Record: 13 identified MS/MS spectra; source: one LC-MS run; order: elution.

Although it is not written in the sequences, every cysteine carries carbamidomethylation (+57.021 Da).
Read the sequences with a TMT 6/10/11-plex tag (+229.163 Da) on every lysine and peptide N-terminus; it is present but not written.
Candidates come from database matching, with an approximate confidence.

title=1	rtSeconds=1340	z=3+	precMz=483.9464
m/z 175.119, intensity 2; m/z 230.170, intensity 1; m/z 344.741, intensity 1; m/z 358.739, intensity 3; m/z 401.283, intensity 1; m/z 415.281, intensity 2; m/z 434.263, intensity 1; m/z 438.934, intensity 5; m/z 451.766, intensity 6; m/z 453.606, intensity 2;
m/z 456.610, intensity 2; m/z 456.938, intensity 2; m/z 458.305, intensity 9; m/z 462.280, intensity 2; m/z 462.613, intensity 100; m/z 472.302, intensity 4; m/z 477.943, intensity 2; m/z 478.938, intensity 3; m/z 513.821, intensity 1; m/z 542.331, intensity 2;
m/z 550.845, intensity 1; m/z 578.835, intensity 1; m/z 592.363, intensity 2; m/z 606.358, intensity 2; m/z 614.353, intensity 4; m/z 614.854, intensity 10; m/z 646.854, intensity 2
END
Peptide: KELNM(ox)GQR (confidence 90%)
Assignments:
  462.613 parent-CH4SO³⁺
  472.302 b4²⁺
  358.739 b2²⁺
  175.119 y1
  477.943 parent-H2O³⁺
  415.281 b3²⁺
  230.170 whole tag

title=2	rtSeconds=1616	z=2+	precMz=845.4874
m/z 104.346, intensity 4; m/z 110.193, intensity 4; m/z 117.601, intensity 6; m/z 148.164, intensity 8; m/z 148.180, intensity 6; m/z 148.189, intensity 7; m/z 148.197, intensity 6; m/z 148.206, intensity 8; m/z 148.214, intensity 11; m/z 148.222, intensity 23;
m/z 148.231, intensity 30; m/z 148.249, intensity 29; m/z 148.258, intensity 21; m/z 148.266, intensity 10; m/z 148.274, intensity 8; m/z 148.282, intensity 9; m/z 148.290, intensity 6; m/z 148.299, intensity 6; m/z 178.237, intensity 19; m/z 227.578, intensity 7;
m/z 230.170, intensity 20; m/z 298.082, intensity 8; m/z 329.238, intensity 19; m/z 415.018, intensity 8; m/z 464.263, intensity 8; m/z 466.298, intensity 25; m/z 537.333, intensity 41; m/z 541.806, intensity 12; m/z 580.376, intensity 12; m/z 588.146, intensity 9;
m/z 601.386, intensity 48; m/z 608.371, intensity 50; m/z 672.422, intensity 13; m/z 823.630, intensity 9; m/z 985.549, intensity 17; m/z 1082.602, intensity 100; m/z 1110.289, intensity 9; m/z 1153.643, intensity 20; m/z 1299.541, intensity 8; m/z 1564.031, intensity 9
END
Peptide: VHAAPPSEAPAGK (confidence 99%)
Assignments:
  1082.602 y9
  608.371 b4
  601.386 y4
  537.333 b3
  466.298 b2
  230.170 whole tag
  1153.643 y10
  329.238 b1
  985.549 y8
  672.422 y5
  580.376 a4
  541.806 y9²⁺

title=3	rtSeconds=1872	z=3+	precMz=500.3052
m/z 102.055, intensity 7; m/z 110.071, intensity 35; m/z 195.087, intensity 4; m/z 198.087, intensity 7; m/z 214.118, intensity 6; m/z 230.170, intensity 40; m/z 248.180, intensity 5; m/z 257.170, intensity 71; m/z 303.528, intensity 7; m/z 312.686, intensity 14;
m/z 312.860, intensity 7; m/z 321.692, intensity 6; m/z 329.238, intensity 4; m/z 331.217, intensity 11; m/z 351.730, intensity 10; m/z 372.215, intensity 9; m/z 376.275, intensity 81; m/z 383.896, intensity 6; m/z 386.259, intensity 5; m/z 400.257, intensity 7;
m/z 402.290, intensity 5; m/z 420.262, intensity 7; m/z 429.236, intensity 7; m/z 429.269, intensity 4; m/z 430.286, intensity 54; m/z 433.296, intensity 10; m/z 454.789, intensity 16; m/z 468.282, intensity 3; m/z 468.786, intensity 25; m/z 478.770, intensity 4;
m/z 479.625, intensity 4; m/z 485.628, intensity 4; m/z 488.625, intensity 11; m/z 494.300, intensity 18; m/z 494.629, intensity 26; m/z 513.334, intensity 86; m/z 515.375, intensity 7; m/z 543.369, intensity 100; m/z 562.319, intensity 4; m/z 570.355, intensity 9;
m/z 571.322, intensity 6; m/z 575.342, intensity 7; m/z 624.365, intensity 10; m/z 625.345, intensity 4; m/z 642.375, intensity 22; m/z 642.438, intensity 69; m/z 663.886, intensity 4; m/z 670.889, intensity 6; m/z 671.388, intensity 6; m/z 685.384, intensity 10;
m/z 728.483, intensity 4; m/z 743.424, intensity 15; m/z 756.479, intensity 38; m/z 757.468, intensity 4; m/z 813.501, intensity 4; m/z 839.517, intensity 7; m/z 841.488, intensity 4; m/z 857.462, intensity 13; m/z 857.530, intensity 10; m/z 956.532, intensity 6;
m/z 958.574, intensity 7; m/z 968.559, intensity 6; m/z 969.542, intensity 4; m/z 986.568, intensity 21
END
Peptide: TVIVNTEHK (confidence 99%)
Assignments:
  543.369 b3
  513.334 y2
  376.275 y1
  257.170 y2²⁺
  642.438 b4
  430.286 b2
  230.170 whole tag
  756.479 b5
  110.071 Imm-H
  494.629 parent-NH3³⁺
  642.375 y3
  986.568 b7
  494.300 parent-H2O³⁺
  743.424 y4
  312.686 y3-H2O²⁺
  857.462 y5
  331.217 b1
  857.530 b6
  624.365 y3-H2O
  372.215 y4²⁺
  839.517 b6-H2O
  429.236 y5²⁺
  958.574 a7
  102.055 Imm-E
  515.375 a3
  956.532 y6
  321.692 y3²⁺
  214.118 int VN
  968.559 b7-H2O
  402.290 a2
  562.319 b8²⁺
  969.542 b7-NH3
  625.345 y3-NH3
  728.483 a5
  478.770 y6²⁺

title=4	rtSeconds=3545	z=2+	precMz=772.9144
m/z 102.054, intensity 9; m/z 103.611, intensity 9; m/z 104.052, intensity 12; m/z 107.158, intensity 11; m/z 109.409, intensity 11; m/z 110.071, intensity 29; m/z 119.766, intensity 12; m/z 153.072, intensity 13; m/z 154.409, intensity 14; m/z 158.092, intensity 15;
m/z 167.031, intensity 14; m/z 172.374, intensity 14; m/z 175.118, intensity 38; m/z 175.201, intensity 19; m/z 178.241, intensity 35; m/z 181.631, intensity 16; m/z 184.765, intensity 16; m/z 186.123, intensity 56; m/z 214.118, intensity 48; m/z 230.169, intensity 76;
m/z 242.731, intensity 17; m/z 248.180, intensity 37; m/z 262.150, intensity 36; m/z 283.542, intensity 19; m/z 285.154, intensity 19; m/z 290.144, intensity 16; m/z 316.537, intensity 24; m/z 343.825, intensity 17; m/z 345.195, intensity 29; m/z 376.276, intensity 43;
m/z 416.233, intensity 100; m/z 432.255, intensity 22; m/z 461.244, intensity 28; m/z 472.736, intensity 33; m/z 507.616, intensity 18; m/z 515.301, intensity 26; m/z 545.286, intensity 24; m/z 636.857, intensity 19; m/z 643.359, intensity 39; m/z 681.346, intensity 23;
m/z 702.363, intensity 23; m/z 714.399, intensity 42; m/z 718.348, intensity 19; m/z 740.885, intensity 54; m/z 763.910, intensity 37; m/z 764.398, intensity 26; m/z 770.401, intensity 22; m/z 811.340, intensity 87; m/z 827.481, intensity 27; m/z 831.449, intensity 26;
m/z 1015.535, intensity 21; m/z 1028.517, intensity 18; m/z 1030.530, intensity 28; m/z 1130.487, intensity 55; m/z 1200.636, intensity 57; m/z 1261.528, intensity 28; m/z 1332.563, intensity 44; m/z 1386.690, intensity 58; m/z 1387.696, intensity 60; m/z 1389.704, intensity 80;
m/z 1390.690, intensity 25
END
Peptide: DAVQALQEAQSR (confidence 99%)
Assignments:
  416.233 b2
  230.169 whole tag
  1200.636 y11
  714.399 b5
  643.359 b4
  175.118 y1
  763.910 parent-H2O²⁺
  262.150 y2
  345.195 b1
  1030.530 y9
  461.244 y4
  827.481 b6
  515.301 b3
  764.398 parent-NH3²⁺
  718.348 y6
  158.092 y1-NH3
  102.054 Imm-E

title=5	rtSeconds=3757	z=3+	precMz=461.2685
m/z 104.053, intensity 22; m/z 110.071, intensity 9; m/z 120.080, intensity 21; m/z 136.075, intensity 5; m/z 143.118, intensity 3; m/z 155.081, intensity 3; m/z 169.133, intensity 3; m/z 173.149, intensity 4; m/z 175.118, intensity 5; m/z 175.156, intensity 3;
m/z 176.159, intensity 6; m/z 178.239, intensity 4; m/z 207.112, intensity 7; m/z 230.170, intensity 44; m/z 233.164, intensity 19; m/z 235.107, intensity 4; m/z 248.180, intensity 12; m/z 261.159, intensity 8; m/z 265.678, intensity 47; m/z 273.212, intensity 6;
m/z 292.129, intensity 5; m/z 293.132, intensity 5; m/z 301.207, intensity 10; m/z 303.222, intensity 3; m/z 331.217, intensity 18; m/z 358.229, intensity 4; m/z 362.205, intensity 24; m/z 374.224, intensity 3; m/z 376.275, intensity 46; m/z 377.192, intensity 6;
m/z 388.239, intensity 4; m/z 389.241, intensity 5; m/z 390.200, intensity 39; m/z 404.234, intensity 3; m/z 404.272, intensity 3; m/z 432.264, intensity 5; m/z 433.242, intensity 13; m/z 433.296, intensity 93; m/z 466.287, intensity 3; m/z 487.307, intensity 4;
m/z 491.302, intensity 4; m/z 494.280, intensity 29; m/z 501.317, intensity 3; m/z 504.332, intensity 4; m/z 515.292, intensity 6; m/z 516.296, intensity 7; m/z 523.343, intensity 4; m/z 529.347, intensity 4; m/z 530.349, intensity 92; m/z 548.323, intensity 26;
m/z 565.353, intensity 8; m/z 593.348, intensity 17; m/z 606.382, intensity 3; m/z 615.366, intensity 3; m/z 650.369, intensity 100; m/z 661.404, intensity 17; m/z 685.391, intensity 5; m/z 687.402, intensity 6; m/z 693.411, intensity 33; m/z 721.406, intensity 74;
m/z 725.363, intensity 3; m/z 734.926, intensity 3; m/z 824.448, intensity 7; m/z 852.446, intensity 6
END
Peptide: TYVGAMPGK (confidence 99%)
Assignments:
  650.369 b4
  433.296 y2
  530.349 y3
  721.406 b5
  265.678 y3²⁺
  376.275 y1
  230.170 whole tag
  693.411 a5
  494.280 b2
  104.053 Imm-M
  331.217 b1
  593.348 b3
  565.353 a3
  824.448 a6
  852.446 b6
  136.075 Imm-Y
  155.081 int PG
  466.287 a2
  303.222 a1

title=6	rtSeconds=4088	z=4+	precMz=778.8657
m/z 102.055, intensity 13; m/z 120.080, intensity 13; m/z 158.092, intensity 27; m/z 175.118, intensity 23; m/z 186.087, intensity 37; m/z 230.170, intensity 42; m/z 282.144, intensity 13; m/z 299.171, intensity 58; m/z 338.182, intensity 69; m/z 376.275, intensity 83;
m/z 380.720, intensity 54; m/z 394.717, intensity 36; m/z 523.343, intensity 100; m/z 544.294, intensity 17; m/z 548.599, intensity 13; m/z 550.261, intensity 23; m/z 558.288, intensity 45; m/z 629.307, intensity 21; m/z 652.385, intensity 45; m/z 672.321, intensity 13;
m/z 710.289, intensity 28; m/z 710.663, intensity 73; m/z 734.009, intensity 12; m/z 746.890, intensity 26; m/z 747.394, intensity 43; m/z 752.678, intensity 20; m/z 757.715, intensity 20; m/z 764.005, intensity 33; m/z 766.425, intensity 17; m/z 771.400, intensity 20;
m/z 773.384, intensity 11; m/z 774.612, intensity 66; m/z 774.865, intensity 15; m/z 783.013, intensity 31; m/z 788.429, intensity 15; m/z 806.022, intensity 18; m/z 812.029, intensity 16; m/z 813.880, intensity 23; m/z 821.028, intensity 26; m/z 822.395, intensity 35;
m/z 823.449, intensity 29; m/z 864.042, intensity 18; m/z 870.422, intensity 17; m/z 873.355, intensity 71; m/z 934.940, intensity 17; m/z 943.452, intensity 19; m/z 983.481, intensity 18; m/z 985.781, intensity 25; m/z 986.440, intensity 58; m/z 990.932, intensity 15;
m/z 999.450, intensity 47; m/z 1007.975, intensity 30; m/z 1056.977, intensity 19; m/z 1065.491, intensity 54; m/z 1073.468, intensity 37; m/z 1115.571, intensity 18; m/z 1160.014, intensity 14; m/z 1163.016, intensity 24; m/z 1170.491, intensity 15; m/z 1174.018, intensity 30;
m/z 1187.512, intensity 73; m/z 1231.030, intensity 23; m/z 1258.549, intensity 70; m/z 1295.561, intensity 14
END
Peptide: RLCEPTEPCRDLEEDCGNEFK (confidence 99%)
Assignments:
  523.343 y2
  376.275 y1
  710.663 b15³⁺
  774.612 parent-NH3⁴⁺
  1065.491 b15²⁺
  999.450 y14²⁺
  652.385 y3
  558.288 b7²⁺
  230.170 whole tag
  394.717 b4²⁺
  822.395 b11²⁺
  764.005 b16³⁺
  783.013 b17³⁺
  1007.975 b14²⁺
  1174.018 b17²⁺
  823.449 y5
  821.028 b18³⁺
  1163.016 y17²⁺
  1231.030 b18²⁺
  813.880 b11-NH3²⁺
  629.307 b13³⁺
  771.400 b4-NH3
  943.452 b13²⁺
  1056.977 b15-NH3²⁺
  864.042 b19³⁺
  1115.571 b7
  983.481 y6
  870.422 b12-NH3²⁺
  934.940 b13-NH3²⁺
  766.425 y4
  990.932 y14-NH3²⁺
  774.865 parent-NH3⁴⁺ 13C
  788.429 b4
  1295.561 b19²⁺
  548.599 b11³⁺
  102.055 Imm-E
  120.080 Imm-F
  672.321 b14³⁺

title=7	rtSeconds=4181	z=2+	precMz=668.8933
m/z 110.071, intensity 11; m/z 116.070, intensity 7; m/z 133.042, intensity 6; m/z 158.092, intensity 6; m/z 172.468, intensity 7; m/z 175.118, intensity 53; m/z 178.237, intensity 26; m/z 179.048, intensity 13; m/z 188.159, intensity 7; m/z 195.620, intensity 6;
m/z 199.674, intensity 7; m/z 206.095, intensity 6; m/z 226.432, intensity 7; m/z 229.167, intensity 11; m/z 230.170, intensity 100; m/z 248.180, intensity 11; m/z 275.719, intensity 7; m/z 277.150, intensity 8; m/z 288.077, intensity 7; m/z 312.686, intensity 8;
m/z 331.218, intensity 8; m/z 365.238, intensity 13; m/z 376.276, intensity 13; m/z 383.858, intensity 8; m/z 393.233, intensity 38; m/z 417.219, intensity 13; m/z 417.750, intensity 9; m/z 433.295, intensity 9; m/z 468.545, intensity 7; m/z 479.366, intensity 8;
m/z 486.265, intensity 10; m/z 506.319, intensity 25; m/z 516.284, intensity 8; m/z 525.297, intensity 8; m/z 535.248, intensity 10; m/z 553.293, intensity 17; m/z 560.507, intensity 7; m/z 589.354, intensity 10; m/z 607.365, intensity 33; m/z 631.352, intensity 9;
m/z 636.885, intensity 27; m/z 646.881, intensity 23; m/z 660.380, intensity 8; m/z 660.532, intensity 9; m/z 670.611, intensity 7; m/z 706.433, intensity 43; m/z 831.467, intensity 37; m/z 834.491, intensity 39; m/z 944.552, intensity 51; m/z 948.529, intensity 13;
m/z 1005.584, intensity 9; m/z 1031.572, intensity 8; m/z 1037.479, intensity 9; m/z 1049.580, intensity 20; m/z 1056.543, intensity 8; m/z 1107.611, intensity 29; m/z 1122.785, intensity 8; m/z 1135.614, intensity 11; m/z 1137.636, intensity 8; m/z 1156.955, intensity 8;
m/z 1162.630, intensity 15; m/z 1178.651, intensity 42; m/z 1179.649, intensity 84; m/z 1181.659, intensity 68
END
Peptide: YLTVQNTIR (confidence 99%)
Assignments:
  230.170 whole tag
  175.118 y1
  944.552 y8
  706.433 b4
  834.491 b5
  393.233 b1
  831.467 y7
  607.365 b3
  506.319 b2
  1049.580 b7
  948.529 b6
  365.238 a1
  589.354 b3-H2O
  486.265 y4-NH3
  631.352 y5
  660.380 parent-NH3²⁺
  1031.572 b7-H2O
  158.092 y1-NH3

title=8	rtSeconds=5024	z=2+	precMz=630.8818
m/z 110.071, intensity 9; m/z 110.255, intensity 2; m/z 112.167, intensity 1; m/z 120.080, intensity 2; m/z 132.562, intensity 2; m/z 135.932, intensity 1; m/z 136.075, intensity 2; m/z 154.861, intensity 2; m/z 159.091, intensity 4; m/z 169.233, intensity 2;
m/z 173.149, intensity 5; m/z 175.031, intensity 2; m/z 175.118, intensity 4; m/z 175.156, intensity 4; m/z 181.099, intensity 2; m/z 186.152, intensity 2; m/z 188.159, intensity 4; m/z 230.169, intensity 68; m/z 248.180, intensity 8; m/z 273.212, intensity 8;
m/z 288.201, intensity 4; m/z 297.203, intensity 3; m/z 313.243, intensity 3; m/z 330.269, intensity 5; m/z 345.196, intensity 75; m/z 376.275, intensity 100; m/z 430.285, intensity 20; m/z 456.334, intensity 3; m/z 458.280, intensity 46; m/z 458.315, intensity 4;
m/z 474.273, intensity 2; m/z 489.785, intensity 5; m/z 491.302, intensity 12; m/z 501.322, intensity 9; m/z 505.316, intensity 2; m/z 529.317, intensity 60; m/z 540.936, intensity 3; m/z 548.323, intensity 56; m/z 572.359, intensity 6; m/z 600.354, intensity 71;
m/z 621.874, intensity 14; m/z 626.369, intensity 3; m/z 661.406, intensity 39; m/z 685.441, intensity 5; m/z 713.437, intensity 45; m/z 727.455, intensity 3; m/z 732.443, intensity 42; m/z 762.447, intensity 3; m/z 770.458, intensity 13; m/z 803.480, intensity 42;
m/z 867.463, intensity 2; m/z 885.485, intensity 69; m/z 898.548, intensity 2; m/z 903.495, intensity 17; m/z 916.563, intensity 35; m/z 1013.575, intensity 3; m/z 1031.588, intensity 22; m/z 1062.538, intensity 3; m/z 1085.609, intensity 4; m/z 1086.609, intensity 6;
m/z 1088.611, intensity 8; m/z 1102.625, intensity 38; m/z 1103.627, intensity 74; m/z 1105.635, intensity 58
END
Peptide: DLAALGDK (confidence 99%)
Assignments:
  376.275 y1
  345.196 b1
  600.354 b4
  885.485 b7
  230.169 whole tag
  529.317 b3
  548.323 y3
  458.280 b2
  713.437 b5
  732.443 y5
  803.480 y6
  661.406 y4
  916.563 y7
  430.285 a2
  621.874 parent-H2O²⁺
  770.458 b6
  491.302 y2
  501.322 a3
  572.359 a4
  685.441 a5
  474.273 y2-NH3
  898.548 y7-H2O

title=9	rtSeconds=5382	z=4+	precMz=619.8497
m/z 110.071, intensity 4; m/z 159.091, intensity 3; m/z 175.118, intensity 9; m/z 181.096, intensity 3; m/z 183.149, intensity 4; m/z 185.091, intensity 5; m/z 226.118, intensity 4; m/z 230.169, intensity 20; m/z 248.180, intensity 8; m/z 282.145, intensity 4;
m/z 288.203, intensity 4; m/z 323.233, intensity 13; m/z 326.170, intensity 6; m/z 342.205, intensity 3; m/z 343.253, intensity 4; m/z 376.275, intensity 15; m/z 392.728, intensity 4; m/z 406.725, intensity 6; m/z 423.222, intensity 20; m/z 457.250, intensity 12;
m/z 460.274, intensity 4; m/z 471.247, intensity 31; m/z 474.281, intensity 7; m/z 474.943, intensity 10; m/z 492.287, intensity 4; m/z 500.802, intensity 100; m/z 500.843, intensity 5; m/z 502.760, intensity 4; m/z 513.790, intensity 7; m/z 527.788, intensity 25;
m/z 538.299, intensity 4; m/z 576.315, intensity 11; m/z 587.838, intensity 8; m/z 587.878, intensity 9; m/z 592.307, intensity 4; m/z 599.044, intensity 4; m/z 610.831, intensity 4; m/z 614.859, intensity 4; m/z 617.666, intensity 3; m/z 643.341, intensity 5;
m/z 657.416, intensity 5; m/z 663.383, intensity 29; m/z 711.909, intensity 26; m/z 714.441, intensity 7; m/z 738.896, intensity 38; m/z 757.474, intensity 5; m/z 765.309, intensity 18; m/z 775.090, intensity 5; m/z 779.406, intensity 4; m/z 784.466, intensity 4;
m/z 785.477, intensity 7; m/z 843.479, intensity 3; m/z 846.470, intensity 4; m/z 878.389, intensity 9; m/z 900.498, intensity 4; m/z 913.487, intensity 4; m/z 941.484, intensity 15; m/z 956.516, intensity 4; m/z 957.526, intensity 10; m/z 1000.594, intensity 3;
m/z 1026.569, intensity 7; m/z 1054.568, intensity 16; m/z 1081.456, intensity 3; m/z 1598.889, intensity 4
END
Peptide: RAPEEELPPLDPEEIRK (confidence 99%)
Assignments:
  500.802 y6²⁺
  738.896 b11²⁺
  471.247 b6²⁺
  663.383 y9²⁺
  711.909 y10²⁺
  527.788 b7²⁺
  423.222 int PPLD
  230.169 whole tag
  1054.568 b7
  376.275 y1
  941.484 b6
  323.233 y3²⁺
  576.315 b8²⁺
  474.943 y10³⁺
  1026.569 a7
  326.170 int PLD
  406.725 b5²⁺
  757.474 y4-NH3
  614.859 y8²⁺
  492.287 y6-NH3²⁺
  913.487 a6
  1000.594 y6
  342.205 b4²⁺

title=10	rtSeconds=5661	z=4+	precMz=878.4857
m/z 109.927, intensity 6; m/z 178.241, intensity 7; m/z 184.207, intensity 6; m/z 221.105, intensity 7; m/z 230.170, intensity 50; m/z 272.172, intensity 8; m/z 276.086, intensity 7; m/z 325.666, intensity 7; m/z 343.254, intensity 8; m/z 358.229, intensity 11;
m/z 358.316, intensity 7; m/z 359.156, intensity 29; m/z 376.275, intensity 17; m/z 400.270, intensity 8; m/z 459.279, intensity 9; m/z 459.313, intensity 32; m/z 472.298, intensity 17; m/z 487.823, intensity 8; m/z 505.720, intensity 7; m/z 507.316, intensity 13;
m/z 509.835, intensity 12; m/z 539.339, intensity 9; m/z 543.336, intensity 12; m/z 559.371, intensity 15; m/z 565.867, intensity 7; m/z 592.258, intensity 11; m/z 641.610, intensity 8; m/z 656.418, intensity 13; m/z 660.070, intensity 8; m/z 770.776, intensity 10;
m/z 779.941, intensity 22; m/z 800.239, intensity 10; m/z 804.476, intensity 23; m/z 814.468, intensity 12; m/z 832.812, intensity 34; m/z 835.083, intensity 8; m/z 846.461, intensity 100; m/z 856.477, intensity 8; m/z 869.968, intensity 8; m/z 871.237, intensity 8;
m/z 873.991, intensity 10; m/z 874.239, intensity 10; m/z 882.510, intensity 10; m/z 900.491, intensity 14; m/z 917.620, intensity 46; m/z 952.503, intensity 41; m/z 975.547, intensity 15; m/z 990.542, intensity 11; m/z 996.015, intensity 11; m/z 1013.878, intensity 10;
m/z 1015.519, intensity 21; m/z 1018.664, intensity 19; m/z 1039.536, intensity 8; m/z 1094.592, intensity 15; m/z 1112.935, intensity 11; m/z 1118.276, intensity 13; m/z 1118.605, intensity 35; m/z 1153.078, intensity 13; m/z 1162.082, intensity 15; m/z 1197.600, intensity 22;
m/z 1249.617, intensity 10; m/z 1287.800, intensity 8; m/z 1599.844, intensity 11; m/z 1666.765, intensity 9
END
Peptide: LEAIEDDSVKETDSSSASAVTPSKK (confidence 99%)
Assignments:
  230.170 whole tag
  917.620 y4
  952.503 b13²⁺
  832.812 y18³⁺
  459.313 y4²⁺
  804.476 y12²⁺
  1197.600 b19²⁺
  779.941 b10²⁺
  1015.519 b7
  1018.664 y5
  472.298 b2
  376.275 y1
  559.371 y6²⁺
  1162.082 b18²⁺
  900.491 b6
  656.418 b4
  1153.078 b18-H2O²⁺
  543.336 b3
  509.835 y5²⁺
  996.015 b14²⁺
  1013.878 y23³⁺
  874.239 parent-NH3⁴⁺
  770.776 y16³⁺
  873.991 parent-H2O⁴⁺
  343.254 b1
  1039.536 b15²⁺

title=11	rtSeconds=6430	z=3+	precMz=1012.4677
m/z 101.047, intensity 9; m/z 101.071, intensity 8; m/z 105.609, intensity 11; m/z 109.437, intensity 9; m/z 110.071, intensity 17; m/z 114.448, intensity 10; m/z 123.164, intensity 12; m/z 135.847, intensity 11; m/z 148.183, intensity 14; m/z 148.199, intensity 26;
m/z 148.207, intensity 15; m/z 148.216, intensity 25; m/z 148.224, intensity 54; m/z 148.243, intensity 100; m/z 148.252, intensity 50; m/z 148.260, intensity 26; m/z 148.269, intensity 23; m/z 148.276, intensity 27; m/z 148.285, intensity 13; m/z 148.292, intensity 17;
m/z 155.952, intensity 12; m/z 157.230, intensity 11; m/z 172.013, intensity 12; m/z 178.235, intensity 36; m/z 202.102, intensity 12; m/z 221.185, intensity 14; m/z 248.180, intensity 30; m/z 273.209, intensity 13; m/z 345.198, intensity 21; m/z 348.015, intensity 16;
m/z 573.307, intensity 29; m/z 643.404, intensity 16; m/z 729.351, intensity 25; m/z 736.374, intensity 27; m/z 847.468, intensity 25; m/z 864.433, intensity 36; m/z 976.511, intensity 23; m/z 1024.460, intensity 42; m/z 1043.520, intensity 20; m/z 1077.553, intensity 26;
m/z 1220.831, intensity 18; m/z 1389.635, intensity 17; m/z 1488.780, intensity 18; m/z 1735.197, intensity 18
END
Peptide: DVEYQCIADNCHSHTEMISEVLR (confidence 90%)
Assignments:
  1024.460 b6
  864.433 b5
  573.307 b3
  736.374 b4
  1077.553 y9
  847.468 y7
  976.511 y8
  345.198 b1
  110.071 Imm-H
  101.071 Imm-Q

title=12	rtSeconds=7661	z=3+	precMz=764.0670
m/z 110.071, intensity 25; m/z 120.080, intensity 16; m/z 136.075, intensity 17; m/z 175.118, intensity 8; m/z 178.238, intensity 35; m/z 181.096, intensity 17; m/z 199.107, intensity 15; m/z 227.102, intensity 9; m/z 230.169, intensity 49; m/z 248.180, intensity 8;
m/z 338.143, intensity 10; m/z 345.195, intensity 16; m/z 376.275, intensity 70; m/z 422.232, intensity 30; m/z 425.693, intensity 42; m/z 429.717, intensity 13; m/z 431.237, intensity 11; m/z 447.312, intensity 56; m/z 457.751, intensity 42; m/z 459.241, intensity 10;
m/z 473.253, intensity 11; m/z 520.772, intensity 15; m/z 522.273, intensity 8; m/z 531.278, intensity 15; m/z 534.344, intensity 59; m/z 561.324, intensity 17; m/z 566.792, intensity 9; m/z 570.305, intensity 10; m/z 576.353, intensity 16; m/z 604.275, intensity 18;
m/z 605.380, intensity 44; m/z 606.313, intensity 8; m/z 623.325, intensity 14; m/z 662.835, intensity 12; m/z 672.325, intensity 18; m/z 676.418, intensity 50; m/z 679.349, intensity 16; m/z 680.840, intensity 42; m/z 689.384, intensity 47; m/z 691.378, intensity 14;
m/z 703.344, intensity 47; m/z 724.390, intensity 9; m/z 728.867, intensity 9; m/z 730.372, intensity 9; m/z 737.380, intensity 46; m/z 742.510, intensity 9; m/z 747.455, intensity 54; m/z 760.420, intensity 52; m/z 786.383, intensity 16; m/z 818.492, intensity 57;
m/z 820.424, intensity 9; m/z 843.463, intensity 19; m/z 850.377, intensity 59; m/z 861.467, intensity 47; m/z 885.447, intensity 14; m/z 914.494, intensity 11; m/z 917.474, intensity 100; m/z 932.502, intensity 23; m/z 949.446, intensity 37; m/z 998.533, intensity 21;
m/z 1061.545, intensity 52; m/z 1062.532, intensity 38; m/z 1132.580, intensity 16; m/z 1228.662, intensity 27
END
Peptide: DGDSVM(ox)VLPTIPEDEAK (confidence 99%)
Assignments:
  917.474 y6
  376.275 y1
  850.377 b6
  447.312 y2
  230.169 whole tag
  703.344 b5
  1062.532 b8
  949.446 b7
  1228.662 y9
  998.533 b8-CH4SO
  604.275 b4
  345.195 b1
  576.353 y3
  786.383 b6-CH4SO
  885.447 b7-CH4SO
  691.378 y4
  459.241 y6²⁺
  820.424 y5

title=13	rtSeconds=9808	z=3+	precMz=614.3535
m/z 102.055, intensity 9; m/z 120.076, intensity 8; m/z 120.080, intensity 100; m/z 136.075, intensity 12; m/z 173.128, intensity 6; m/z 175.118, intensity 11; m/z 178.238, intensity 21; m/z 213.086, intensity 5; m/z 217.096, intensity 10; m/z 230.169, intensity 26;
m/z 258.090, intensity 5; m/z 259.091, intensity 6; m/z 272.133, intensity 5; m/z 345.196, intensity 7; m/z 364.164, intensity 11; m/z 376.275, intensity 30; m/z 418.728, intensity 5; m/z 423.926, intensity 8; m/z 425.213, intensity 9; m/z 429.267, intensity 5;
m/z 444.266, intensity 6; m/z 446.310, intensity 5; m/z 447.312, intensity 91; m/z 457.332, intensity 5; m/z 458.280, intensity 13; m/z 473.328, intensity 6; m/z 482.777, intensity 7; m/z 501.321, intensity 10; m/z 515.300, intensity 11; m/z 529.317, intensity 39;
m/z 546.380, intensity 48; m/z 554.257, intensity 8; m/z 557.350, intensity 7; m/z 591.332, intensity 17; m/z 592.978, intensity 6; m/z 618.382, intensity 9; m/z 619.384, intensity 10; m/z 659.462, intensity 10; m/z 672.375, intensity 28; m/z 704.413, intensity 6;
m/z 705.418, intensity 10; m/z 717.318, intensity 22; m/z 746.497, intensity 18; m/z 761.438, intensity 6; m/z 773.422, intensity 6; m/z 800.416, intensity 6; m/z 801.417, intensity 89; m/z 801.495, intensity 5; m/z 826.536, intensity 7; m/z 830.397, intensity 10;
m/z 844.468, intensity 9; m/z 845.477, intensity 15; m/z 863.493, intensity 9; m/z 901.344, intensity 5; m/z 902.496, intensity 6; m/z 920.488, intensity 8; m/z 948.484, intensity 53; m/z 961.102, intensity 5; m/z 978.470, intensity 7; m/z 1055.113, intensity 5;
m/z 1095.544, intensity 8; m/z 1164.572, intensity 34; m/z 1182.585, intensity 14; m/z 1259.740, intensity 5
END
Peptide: IDVDEFFSLVAK (confidence 99%)
Assignments:
  120.080 Imm-F
  447.312 y2
  801.417 b5
  948.484 b6
  546.380 y3
  1164.572 b8-H2O
  376.275 y1
  672.375 b4
  230.169 whole tag
  746.497 y5
  1182.585 b8
  458.280 b2
  659.462 y4
  102.055 Imm-E
  1095.544 b7
  920.488 a6
  557.350 b3
  773.422 a5

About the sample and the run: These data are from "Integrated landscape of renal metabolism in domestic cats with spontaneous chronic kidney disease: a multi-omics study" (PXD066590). Source organism: Felis catus. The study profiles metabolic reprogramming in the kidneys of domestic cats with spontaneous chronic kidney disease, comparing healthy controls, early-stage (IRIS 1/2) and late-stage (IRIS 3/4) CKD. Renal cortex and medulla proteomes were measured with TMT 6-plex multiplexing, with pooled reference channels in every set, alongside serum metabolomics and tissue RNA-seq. The sample: material: kidney cortex. Cleavage enzyme: trypsin. Instrument | Orbitrap Fusion Lumos.